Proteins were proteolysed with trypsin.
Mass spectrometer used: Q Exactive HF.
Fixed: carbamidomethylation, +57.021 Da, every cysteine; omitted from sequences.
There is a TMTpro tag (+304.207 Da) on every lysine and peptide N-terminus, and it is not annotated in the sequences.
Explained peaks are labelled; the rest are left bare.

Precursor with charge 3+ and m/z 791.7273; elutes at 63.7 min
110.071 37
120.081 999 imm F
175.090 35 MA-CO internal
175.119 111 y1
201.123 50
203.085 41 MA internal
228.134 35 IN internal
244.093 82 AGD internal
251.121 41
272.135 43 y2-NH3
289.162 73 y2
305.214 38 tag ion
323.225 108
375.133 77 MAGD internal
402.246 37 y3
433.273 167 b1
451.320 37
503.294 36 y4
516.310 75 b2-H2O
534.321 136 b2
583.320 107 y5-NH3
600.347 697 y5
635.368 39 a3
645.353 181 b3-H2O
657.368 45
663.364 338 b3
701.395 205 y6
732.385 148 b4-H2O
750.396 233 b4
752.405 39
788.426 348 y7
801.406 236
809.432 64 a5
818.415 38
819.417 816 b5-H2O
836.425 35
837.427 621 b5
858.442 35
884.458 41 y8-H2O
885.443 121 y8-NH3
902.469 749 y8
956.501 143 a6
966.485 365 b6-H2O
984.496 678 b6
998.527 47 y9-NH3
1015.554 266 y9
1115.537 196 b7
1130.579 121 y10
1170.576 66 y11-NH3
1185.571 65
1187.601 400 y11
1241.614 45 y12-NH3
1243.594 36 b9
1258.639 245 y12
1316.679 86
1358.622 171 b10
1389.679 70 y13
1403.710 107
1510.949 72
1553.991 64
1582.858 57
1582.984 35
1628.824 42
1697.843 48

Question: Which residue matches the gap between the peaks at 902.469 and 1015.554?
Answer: The step is 113.085; leucine or isoleucine (L/I) has residue mass 113.084 and matches it.

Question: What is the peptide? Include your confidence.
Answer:
- QTESSFMAGDINSTPTLNR [confident, 99%]

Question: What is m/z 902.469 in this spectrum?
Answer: The peak at m/z 902.469 is assigned to y8, which represents the last 8 residues (NSTPTLNR), charge 1+.

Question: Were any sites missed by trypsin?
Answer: Missed cleavages: none.

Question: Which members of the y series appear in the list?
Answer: y1, y2, y3, y4, y5, y6, y7, y8, y9, y10, y11, y12 and y13.

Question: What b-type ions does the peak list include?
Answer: b1, b2, b3, b4, b5, b6, b7, b9 and b10.